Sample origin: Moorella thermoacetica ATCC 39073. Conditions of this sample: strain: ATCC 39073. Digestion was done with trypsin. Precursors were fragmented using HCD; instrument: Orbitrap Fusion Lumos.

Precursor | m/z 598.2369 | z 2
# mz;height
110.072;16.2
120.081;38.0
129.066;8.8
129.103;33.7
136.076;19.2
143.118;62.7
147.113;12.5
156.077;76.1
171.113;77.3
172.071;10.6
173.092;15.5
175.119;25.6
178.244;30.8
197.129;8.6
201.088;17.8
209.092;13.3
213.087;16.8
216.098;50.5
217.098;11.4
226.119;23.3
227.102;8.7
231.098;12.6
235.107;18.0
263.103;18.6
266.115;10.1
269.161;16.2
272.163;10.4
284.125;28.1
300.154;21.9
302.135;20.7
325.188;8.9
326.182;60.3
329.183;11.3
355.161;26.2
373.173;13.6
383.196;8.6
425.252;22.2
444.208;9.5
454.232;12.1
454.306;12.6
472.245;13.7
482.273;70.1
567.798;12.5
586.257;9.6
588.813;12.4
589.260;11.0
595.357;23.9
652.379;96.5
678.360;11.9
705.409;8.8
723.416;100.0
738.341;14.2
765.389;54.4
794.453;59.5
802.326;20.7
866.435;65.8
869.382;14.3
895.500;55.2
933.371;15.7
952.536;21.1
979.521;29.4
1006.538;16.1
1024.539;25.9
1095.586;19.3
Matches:
  FDMSEYM(+15.99)EK - 0.90
Molecular formula: C51H74N10O19S2; Precursor mass error: +1.6 ppm; Share of listed intensity explained: 11%; Bonds covered: 4 of 8; Measured neutral mass: 1194.459 Da; Stretches of unproven order: F1-D2, S4-E5, Y6-E8
Explained peaks:
120.081 Imm-F
129.103 y1-H2O+
136.076 Imm-Y
147.113 y1+
235.107 a2+
263.103 b2+
586.257 y4+
802.326 y6+
933.371 y7+